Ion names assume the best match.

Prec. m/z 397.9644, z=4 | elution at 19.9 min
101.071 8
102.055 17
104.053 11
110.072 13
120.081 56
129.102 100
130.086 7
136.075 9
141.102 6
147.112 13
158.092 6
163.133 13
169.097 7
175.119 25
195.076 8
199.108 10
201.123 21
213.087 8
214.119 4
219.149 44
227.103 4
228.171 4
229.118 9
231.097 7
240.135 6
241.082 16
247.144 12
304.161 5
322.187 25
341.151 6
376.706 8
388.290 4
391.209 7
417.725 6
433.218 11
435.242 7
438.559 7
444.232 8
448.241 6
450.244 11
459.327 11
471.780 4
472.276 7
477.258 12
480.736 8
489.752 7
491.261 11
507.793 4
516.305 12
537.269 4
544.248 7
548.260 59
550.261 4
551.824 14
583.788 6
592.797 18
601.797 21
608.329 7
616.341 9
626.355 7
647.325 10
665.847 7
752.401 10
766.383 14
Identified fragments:
y1: 147.112
y3: 388.290
y4: 459.327
y9++: 516.305
y10++: 551.824
y11++: 616.341
b2: 229.118
y1-H2O: 129.102
y1-NH3: 130.086
y8-NH3++: 472.276
y9-NH3++: 507.793
a2: 201.123
imm. Q: 101.071
imm. E: 102.055
imm. M: 104.053
Proposed peptides:
1) VEEEAAQKNMALKK (confidence 90%)
Formula: C67H117N19O23S
Calculated monoisotopic mass: 1587.8290 Da
Error: -0.3 ppm
Backbone bonds with an ion: 7 of 13
Source protein: Myosin-9 (MYH9, P35579)
Position in protein: 1092-1105
Species: Homo sapiens
Residues the ladder does not order: V1-E2, A6-M10, L12-K13

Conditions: Sample species: Homo sapiens. The sample: strain: HUVEC; material: endothelial cell lysate immunoprecipitate; genotype: p130Cas 15F mutant overexpression; treatment: VEGF; time: 30 min; extract: p130Cas IP; method: nanoLC-MS/MS Q Exactive, label-free DDA. Digestion of the proteins employed trypsin. Fragmentation mode: HCD.